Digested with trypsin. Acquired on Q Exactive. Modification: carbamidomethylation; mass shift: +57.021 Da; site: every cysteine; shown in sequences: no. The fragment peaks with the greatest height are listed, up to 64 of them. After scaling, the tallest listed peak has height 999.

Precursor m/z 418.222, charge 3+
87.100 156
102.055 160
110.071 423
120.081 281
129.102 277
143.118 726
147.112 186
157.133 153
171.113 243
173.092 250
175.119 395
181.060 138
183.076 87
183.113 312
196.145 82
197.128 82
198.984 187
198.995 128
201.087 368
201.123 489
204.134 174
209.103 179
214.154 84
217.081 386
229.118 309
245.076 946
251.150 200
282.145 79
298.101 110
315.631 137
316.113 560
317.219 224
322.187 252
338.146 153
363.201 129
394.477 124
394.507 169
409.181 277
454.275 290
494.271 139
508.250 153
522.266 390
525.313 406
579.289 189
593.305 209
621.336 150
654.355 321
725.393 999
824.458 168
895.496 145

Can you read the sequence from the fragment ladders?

Neutral mass 1251.644 Da (precursor m/z 418.222, 3+).

y ladder from the C-terminus, baseline water + proton = 19.018:
y1 147.112: +128.094 = K
y2 204.134: +57.022 = G
y3 317.219: +113.085 = L/I
y4 454.275: +137.056 = H
y5 525.313: +71.038 = A
y6 654.355: +129.042 = E
y7 725.393: +71.038 = A
y8 824.458: +99.065 = V
y9 895.496: +71.038 = A
Last y ion to MH+: 357.16 = an unassigned stretch

Partial sequence: <357.16>AVAEAHLGK. Mass does not tell L from I, so L stands for either.

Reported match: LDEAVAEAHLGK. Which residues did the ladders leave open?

357.16: LDE, 357.154 by calculation
Whole peptide: calculated 1251.646 Da, measured 1251.644.

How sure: 99%
Peak labels:
mz,ion
147.112,y1
204.134,y2
317.219,y3
454.275,y4
525.313,y5
654.355,y6
725.393,y7
363.201,y7^2
824.458,y8
895.496,y9
229.118,b2
129.102,y1-H2O
201.123,a2
298.101,internal DEA-H2O
316.113,internal DEA
322.187,internal AHL
338.146,internal EAH
409.181,internal AEAH
102.055,imm. E
110.071,imm. H